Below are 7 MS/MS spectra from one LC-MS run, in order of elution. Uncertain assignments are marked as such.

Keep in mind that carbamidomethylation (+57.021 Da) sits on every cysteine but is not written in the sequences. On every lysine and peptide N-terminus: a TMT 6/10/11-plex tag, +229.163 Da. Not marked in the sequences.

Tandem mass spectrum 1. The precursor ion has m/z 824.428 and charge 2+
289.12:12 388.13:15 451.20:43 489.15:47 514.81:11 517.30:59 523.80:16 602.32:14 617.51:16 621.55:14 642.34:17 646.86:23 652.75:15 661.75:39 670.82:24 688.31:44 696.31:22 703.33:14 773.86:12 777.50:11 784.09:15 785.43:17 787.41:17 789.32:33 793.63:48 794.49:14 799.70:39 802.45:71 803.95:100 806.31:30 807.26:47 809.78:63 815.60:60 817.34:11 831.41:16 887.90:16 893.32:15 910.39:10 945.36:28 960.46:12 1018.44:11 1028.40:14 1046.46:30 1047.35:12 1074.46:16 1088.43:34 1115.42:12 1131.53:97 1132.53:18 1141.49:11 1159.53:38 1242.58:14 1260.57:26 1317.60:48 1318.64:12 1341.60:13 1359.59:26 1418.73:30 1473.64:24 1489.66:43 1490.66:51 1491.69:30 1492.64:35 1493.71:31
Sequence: TGEGNEQTITVGGR
Estimated confidence: 99%
Labelled peaks: y3 (289.12), y4 or b2 (388.13), y5 (489.15), b3 (517.30), y6 (602.32), b5 (688.31), y7 (703.33), a6 (789.32), precursor-H2O++ (815.60), b6 (817.34), y8 (831.41), b7 (945.36), y9 (960.46), a8 (1018.44), b8-H2O (1028.40), b8 (1046.46), b8 M+1 (1047.35), y10 (1074.46), y11 (1131.53), y11 M+1 (1132.53), b9-H2O (1141.49), b9 (1159.53), b10-H2O or y12-H2O (1242.58), y12 or b10 (1260.57), y13 (1317.60), y13 M+1 (1318.64), b11-H2O (1341.60), b11 (1359.59), b13 (1473.64)

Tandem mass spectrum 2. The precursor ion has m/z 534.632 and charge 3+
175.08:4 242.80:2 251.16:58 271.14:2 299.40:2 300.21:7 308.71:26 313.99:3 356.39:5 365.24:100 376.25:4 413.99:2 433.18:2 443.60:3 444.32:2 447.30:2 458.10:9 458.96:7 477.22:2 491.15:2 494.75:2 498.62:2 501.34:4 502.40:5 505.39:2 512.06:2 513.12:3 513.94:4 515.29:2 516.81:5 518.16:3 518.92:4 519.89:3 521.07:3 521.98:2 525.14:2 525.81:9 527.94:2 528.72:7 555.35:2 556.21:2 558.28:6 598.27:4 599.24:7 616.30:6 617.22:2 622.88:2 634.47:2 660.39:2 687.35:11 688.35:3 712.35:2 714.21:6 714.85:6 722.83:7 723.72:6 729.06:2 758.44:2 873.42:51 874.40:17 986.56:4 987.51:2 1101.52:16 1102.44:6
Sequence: QTVEADIN[+0.9840]GLRR
Estimated confidence: 99%
Labelled peaks: y1 (175.08), y4++ (251.16), y5++ (308.71), y6++ (365.24), y8++ (458.10), y4 (501.34), b3 (558.28), y5-H2O (598.27), y5-NH3 (599.24), y5 (616.30), y5 M+1 (617.22), y11++ (622.88), b4 (687.35), b4 M+1 (688.35), b5 (758.44), b6 (873.42), b6 M+1 (874.40), b7 (986.56), b7 M+1 (987.51), b8 (1101.52), b8 M+1 (1102.44)

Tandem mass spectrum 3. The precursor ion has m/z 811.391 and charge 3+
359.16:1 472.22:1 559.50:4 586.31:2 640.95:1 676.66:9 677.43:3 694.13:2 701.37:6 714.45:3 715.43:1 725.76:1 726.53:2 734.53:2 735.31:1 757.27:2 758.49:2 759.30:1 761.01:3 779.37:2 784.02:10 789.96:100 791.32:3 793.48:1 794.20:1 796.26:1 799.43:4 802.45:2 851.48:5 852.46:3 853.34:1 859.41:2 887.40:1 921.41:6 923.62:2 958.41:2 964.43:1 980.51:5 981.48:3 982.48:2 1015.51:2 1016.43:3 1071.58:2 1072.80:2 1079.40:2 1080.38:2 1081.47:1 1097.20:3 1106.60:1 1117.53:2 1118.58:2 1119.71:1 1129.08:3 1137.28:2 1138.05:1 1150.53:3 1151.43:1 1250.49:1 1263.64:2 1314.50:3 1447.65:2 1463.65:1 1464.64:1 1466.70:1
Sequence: LESEM[+15.9949]EDAYHEHQANLLR with an M+2 precursor
Estimated confidence: 99%
Labelled peaks: y5 (586.31), y11++ (676.66), y6 (714.45), y6 M+1 (715.43), y7 (851.48), y7 M+1 (852.46), b14++ (958.41), y8 (980.51), y8 M+1 (981.48), b7 (1079.40), y9 (1117.53), b8 (1150.53), b8 M+1 (1151.43), y10-NH3 (1263.64), y12 (1466.70)

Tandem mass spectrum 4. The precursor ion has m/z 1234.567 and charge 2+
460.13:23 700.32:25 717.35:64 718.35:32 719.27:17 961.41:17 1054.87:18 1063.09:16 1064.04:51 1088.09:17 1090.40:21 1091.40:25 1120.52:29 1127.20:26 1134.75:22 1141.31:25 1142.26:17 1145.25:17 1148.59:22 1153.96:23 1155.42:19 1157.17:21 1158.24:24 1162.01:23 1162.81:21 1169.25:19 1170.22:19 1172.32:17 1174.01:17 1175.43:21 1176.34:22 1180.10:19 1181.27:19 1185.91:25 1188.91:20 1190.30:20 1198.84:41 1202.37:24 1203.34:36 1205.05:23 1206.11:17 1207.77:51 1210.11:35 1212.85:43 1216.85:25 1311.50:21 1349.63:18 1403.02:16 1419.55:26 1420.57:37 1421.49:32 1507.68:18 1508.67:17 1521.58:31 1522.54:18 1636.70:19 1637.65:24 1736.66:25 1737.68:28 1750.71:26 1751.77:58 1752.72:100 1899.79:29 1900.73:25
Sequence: LPEYSQ[+0.9840]TAEEEEDQETPSR
Estimated confidence: 55%
Labelled peaks: y4 (460.13), y6-NH3 (700.32), y6 (717.35), y6 M+1 (718.35), y8 (961.41), y9 (1090.40), b8 (1120.52), y12 (1419.55), b11 (1507.68), b11 M+1 (1508.67), b12 (1636.70), y15 (1736.66), y15 M+1 (1737.68), b13 (1751.77), y16 (1899.79), y16 M+1 (1900.73)

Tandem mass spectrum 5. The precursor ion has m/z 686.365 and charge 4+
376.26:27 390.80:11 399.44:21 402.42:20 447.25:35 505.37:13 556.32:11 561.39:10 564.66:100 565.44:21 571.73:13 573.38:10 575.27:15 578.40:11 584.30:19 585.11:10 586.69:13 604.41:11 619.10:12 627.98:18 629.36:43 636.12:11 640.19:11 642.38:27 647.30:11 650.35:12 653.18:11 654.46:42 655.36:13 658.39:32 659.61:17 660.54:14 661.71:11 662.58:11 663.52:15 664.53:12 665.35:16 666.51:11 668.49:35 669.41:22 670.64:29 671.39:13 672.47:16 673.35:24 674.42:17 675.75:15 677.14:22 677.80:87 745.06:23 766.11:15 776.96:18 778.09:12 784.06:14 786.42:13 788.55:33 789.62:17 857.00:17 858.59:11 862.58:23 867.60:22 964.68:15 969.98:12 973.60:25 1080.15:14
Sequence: NVIIW[+3.9949]GNHSSTQYPDVNHAK
Estimated confidence: 80%
Labelled peaks: y1 (376.26), y2 (447.25), b3 (556.32), y3 (584.30), b9++ (627.98), y11++ (745.06), y12++ (788.55), y13++ (857.00), b13++ (867.60), b15++ (973.60), b17++ (1080.15)

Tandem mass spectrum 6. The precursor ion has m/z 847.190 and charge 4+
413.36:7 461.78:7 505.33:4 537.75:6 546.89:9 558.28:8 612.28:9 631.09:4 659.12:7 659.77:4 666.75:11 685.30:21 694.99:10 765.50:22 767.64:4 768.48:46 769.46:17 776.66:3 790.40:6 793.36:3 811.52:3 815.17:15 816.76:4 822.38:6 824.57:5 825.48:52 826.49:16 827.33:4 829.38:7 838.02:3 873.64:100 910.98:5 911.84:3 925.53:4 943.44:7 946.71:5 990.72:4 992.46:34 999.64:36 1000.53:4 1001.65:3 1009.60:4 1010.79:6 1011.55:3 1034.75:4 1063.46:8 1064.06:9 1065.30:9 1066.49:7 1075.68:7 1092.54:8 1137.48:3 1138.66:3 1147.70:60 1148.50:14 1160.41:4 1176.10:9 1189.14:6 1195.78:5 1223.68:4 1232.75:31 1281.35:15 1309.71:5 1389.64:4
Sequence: GLTGPIGPP[+15.9949]GPAGAP[+15.9949]GDKGEAGP[+15.9949]SGPP[+15.9949]GP[+15.9949]TGAR
Estimated confidence: 20%
Runners-up: GLTGPIGPP[+15.9949]GPAGAP[+15.9949]GDKGEAGP[+15.9949]SGP[+15.9949]P[+15.9949]GPTGAR (10%); GLTGPIGPP[+15.9949]GPAGAP[+15.9949]GDKGEAGPSGP[+15.9949]P[+15.9949]GP[+15.9949]TGAR (5%)
The peaks do not settle the modification site.
Labelled peaks for the first candidate: b10++ (546.89), b4 (558.28), y19+++ (666.75), b14++ (694.99), y23+++ (765.50), b6 (768.48), b6 M+1 (769.46), b7 (825.48), b7 M+1 (826.49), y27+++ (873.64), y19++ (999.64), y21++ (1063.46), b10 (1092.54), y23++ (1147.70), y24++ (1176.10), y25++ (1232.75), y26++ (1281.35), y27++ (1309.71)

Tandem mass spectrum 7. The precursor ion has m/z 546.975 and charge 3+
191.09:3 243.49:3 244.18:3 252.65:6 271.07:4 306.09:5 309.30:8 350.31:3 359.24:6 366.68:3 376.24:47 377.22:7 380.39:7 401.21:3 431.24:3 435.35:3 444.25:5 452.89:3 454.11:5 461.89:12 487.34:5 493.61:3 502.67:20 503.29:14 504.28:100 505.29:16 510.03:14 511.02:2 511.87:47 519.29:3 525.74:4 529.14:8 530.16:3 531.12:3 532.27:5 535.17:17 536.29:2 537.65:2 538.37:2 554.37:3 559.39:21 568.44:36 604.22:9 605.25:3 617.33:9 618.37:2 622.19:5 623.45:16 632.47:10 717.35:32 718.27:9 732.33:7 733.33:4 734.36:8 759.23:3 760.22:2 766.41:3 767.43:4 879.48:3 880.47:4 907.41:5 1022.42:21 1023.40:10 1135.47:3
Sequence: SADTLW[+3.9949]DIQK
Estimated confidence: 90%
Labelled peaks: y4++ (366.68), y1 (376.24), y1 M+1 (377.22), y5++ (461.89), b7-H2O++ (502.67), b3 (503.29), y2 (504.28), y2 M+1 (505.29), b7++ (511.87), b8-H2O++ (559.39), b8++ (568.44), b4 (604.22), b4 M+1 (605.25), y3 (617.33), y3 M+1 (618.37), b9-H2O++ (623.45), b9++ (632.47), b5 (717.35), b5 M+1 (718.27), y4 (732.33), y4 M+1 (733.33), b6 (907.41), b7 (1022.42), b7 M+1 (1023.40), b8 (1135.47)

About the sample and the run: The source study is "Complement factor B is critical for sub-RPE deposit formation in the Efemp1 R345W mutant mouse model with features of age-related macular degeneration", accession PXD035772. Organism of origin: Mus musculus. The study tests whether alternative complement pathway factor B (Cfb) is needed for sub-RPE deposit formation in Efemp1 R345W knock-in mice, a model with features of age-related macular degeneration. Eye proteomes from aged mice of different genotypes were compared by TMT11 multiplexed quantitative proteomics. All runs are fractions of one pooled labelled sample. Peptides were generated by digestion with trypsin. The instrument in this experiment was Orbitrap Fusion Lumos; ions were fragmented by CID. Fragment tolerance: 0.5 m/z.